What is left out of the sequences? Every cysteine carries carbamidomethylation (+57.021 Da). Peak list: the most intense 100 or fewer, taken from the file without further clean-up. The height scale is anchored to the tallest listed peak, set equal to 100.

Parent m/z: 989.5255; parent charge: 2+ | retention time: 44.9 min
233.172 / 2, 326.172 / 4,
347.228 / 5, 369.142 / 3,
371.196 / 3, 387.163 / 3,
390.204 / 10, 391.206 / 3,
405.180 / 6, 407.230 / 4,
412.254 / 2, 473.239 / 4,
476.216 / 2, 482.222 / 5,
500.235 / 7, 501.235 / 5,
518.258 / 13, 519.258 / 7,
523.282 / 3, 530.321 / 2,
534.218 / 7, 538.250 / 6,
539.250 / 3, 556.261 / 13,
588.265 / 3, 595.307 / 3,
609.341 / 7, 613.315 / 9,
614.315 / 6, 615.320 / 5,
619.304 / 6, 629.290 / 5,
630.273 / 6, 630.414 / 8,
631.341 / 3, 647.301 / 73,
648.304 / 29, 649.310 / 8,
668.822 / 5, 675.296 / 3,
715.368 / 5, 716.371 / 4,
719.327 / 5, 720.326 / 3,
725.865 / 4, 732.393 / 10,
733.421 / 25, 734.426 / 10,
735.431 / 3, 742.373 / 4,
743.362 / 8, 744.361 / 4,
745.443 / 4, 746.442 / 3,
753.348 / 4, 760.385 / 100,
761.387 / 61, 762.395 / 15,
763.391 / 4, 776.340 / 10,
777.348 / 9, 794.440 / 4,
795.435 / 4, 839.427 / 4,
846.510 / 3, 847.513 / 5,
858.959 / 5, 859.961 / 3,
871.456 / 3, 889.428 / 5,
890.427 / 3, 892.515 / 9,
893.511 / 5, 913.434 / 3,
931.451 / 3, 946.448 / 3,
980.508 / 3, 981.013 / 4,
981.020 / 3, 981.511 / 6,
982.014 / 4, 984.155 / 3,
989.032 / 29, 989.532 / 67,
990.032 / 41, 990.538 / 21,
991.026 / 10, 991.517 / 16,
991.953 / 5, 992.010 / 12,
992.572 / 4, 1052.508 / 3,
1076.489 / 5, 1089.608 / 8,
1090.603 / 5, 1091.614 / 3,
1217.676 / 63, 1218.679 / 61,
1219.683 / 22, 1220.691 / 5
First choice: (+26)-IGETEYGIGWLPLGGYVK
Confidence in the match: 40%
Other contenders: LFEQEIPEVFDGLITVK at M+1 [20%]; LFEQEIPEVFDGLISIK at M+1 [5%]; none of these [35%]
Different peptides fit this precursor.
Neutral mass: 1977.036 Da
Fragment ions under the best match:
| m/z | ion |
|---|---|
| 326.172 | b3 |
| 523.282 | y5 |
| 538.250 | b5-18 |
| 539.250 | b5-18 13C |
| 556.261 | b5 |
| 719.327 | b6 |
| 720.326 | b6 13C |
| 733.421 | y7 |
| 734.426 | y7 13C |
| 735.431 | y7 13C2 |
| 776.340 | b7 |
| 777.348 | b7 13C |
| 846.510 | y8 |
| 889.428 | b8 |
| 890.427 | b8 13C |
| 946.448 | b9 |
| 980.508 | precursor-18(2+) |
| 981.013 | precursor-17(2+) |
| 981.511 | precursor-17(2+) 13C |
| 982.014 | precursor-17(2+) 13C2 |
| 1089.608 | y10 |
| 1090.603 | y10 13C |
| 1091.614 | y10 13C2 |

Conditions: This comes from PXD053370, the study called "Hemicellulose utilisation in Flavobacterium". The sample material stems from Flavobacterium sp. F52. Proteins were subjected to digestion with trypsin. Instrument = Orbitrap Fusion.